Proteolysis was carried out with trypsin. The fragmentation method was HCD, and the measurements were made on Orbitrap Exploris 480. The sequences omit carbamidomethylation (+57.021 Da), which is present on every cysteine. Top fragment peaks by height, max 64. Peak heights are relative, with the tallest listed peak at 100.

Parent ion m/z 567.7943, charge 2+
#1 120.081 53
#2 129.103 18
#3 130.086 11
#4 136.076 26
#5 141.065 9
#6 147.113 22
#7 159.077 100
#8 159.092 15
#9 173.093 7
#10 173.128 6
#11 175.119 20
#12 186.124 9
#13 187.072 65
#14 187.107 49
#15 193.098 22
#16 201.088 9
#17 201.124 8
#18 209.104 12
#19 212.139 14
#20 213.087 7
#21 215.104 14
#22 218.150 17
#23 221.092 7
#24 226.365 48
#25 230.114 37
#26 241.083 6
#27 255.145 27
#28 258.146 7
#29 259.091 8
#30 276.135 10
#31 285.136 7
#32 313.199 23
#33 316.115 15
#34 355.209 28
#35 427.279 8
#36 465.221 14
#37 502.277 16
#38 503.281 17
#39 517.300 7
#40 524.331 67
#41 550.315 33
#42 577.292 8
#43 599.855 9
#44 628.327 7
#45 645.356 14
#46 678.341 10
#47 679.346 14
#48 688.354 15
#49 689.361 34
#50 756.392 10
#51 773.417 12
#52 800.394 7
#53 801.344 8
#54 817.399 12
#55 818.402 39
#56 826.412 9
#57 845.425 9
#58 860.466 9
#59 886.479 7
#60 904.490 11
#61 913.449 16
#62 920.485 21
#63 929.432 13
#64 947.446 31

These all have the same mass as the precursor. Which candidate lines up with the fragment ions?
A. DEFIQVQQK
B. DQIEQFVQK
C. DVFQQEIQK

Choose C, DVFQQEIQK. Matched b and y ions per candidate: 1 for A, 1 for B and 6 for C.

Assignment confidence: secure
Annotation:
y1 +K: 147.113
y4 +EIQ: 517.300
y5 +Q: 645.356
y6 +Q: 773.417
y7 +F: 920.485
b2 +DV: 215.104
y1-H2O: 129.103
y1-NH3: 130.086
y2-NH3: 258.146
y5-NH3: 628.327
y6-NH3: 756.392
a2: 187.107
imm F: 120.081